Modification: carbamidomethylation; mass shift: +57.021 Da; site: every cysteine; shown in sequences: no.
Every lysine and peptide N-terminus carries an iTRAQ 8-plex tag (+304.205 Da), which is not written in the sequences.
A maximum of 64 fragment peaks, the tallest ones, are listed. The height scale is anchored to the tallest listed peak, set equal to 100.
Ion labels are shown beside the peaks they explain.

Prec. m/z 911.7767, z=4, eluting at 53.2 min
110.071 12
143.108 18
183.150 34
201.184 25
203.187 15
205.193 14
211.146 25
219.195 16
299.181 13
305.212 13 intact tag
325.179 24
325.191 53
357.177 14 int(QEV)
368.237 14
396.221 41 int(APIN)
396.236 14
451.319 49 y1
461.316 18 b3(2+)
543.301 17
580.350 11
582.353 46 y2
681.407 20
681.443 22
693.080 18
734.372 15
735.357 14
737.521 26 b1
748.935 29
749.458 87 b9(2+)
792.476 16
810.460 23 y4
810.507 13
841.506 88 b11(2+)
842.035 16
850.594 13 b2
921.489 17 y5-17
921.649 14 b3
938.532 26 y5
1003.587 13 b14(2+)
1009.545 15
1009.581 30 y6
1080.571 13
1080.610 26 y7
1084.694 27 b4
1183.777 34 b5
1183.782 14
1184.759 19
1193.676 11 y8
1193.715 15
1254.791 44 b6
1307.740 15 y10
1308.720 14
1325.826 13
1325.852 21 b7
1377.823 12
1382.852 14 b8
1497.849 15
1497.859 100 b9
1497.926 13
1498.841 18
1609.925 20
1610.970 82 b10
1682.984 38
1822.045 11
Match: KLAYVAAGDLAPINAFIGGLAAQEVMK
Match confidence: 99%
Not ruled out: none
Modified residues: only the fixed ones; Elemental formula: C146[13C]21H275N40[15N]3O44S; Precursor mass error: -4.5 ppm; Bonds covered: 20 of 26; Neutral mass: 3643.078 Da

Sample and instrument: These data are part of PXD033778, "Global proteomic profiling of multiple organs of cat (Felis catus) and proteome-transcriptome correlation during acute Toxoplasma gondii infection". Sample source (organism): Felis catus. Sample conditions: time: 7 days post-infection. The digesting enzyme was trypsin. Spectra were acquired on TripleTOF 5600.